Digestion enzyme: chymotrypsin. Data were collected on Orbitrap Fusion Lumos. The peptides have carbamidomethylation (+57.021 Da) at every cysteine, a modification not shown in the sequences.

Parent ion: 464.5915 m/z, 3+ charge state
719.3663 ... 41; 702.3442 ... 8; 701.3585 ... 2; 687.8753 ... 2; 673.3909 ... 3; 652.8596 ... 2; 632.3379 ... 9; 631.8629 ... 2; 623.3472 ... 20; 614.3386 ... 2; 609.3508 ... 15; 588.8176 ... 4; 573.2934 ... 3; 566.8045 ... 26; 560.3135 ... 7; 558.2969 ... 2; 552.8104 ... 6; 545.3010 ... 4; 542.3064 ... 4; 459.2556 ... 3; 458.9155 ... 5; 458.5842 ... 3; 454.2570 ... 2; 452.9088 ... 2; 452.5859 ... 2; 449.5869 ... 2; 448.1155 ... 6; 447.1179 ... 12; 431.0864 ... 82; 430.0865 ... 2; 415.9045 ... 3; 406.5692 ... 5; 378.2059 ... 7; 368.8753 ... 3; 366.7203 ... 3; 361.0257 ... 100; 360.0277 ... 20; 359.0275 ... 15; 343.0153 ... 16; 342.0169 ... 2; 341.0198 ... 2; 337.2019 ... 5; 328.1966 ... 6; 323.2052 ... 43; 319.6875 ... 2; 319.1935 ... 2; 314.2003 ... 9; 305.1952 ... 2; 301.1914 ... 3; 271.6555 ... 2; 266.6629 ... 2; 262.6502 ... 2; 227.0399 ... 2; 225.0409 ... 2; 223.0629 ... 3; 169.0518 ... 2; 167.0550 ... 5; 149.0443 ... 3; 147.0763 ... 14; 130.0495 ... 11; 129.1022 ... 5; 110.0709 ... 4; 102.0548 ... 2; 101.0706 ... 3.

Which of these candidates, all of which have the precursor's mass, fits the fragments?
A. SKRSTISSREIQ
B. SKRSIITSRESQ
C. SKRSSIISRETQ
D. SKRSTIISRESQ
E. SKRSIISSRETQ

Best fit: A
b and y ions with a match: 11 for A, 4 for B, 4 for C, 8 for D and 4 for E.

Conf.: very high, 99%
Labelled peaks:
m/z 719.3663: y6
m/z 566.8045: b10(2+)
m/z 623.3472: b11(2+)
m/z 147.0763: y1
m/z 130.0495: y1-17
m/z 632.3379: y5
m/z 702.3442: y6-17
m/z 560.3135: b5
m/z 328.1966: b6-18(2+)
m/z 458.9155: precursor-17(3+)
m/z 337.2019: b6(2+)
m/z 545.3010: y4
m/z 542.3064: b5-18
m/z 588.8176: y10(2+)
m/z 458.5842: precursor-18(3+)
m/z 101.0706: Q immonium
m/z 673.3909: b6
m/z 614.3386: b11-18(2+)
m/z 102.0548: E immonium
m/z 652.8596: y11(2+)
m/z 558.2969: b10-17(2+)
m/z 701.3585: y6-18
m/z 271.6555: b5-18(2+)